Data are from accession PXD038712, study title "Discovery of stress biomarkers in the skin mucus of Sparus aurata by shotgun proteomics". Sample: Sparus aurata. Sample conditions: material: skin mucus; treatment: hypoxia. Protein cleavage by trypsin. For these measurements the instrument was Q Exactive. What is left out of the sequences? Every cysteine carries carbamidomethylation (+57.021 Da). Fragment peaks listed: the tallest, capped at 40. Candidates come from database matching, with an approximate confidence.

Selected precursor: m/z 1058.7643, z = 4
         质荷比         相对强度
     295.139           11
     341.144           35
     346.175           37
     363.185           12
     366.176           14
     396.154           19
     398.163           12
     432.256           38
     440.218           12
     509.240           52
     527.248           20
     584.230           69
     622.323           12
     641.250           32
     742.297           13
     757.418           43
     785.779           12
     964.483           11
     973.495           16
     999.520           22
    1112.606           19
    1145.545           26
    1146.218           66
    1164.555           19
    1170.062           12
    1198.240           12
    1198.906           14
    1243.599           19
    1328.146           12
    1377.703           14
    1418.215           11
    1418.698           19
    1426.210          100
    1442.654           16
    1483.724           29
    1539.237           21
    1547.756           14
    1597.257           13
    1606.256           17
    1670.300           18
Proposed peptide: IYYSITGPGADQDPVGLFFMDRDNGNLYLNQPLDREK
Assignment confidence: fairly high
Elemental formula: C189H283N49O60S | Theoretical neutral mass: 4231.0321 Da | Intensity explained: 59% | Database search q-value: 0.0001 | Source protein: Cadherin-1 (CDH1, A0A0E3DBY0) | Organism: Sparus aurata | Observed mass: 4231.028 Da | Order not fixed by the main ion series: I1-Y3, P8-D11, P14-V15, G16-Y28, N30-Q31, P32-D34, R35-K37
Fragment annotation: y3+ at 432.256 | y6+ at 757.418 | y8+ at 999.520 | y9+ at 1112.606 | y22++ at 1328.146 | y24++ at 1426.210 | y25++ at 1483.724 | y26++ at 1547.756 | y30+++ at 1145.545 | y31+++ at 1164.555 | y32+++ at 1198.240 | b3+ at 440.218 | b4+ at 527.248 | y16-NH3++ at 964.483 | y26-NH3++ at 1539.237 | b4-H2O+ at 509.240 | b5-H2O+ at 622.323 | int(QDP) at 341.144 | int(PGADQD) at 584.230